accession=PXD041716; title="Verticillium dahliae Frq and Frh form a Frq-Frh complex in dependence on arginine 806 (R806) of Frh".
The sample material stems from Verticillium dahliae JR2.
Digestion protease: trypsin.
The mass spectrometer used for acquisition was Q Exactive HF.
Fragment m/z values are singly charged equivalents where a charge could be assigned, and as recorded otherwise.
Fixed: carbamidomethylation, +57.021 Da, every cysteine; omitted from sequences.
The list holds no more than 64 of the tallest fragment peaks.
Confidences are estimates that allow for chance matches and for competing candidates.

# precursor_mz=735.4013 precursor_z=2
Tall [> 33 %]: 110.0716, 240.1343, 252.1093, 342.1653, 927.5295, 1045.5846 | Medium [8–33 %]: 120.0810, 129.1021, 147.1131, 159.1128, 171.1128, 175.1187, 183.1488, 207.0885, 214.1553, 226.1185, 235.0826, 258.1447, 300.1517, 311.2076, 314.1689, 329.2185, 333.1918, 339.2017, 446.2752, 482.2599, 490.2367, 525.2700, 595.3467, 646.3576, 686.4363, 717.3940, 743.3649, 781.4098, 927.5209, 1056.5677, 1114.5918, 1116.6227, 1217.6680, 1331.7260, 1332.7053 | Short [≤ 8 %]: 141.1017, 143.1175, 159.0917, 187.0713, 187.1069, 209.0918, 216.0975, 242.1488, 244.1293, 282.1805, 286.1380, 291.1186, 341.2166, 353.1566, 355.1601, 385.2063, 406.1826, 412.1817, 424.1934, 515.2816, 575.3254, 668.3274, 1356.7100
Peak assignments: y8 = 927.5295, b3-H2O = 240.1343, b3 = 258.1447, internal-PIAAE = 482.2599, b2 = 171.1128, y6 = 717.3940, internal-PIAAEI = 595.3467, y2 = 333.1918, internal-AEI = 314.1689, b4-H2O = 339.2017, b6-H2O = 525.2700, internal-GSV-H2O = 226.1185, y1-H2O = 129.1021, y1 = 147.1131, y3 = 446.2752, y9 = 1056.5677, y5 = 646.3576, imm. W = 159.0917, y4 = 575.3254, internal-PIA = 282.1805, a2 = 143.1175, internal-VGE = 286.1380, internal-GSV = 244.1293, y13 = 1356.7100, internal-IAAE = 385.2063
What it could be:
* LGSVGEPIAAEIWK [0.99]
Chemical formula: C68H108N16O20
Calculated monoisotopic mass: 1468.7926 Da
Error: -3.1 ppm
Species: Verticillium dahliae
Cleavage: one end was not made by the enzyme